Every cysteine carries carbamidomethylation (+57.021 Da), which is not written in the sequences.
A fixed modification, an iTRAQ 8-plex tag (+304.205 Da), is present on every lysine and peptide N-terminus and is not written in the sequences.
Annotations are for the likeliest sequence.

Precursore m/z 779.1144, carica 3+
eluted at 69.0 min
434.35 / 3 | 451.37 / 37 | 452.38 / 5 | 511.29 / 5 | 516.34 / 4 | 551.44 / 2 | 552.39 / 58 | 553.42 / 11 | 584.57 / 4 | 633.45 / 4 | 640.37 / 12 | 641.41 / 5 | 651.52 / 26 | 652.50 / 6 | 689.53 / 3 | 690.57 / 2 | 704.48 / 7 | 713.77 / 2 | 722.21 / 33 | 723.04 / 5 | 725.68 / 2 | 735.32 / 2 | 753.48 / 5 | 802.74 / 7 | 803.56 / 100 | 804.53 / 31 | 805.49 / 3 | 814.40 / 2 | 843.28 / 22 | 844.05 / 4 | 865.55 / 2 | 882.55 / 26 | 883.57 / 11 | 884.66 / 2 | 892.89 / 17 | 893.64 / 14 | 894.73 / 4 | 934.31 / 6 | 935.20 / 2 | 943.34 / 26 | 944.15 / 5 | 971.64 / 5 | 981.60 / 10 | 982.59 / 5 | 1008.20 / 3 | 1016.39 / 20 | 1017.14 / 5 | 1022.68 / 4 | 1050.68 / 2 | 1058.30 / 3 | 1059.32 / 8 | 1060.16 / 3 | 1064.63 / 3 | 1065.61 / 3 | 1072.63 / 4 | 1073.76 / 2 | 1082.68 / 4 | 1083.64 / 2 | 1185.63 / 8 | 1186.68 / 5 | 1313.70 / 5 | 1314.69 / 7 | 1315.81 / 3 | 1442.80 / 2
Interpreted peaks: 451.37 -> y1, 452.38 -> y1 M+1, 552.39 -> y2, 553.42 -> y2 M+1, 651.52 -> y3, 652.50 -> y3 M+1, 704.48 -> b4, 722.21 -> b11++, 803.56 -> b5, 804.53 -> b5 M+1, 843.28 -> b13++ or y13-H2O++, 882.55 -> b6-H2O, 892.89 -> b14++, 893.64 -> y5, 894.73 -> y5 M+1, 943.34 -> b15++ or y15-NH3++, 971.64 -> b7, 1022.68 -> y6, 1072.63 -> b8, 1073.76 -> b8 M+1, 1185.63 -> b9, 1186.68 -> b9 M+1, 1442.80 -> b11
Peptide: EAQAVPATLQELEVTK
Est. probability: 0.99
Theoretical neutral mass: 2334.3256 Da; Explained intensity: 70%; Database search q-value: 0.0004; Precursor neutral mass: 2334.321 Da; Stretches of unproven order: E1-A4, P6-A7, L12-E13

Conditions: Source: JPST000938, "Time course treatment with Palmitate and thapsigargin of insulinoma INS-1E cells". Organism of origin: Rattus rattus. The sample: material: INS-1E insulinoma cells; strain: INS-1E. Enzymatic digestion was performed using trypsin. Peptides were fragmented with CID and the spectra were recorded on LTQ Orbitrap Velos. Expect fragment mass errors of up to 0.5 m/z.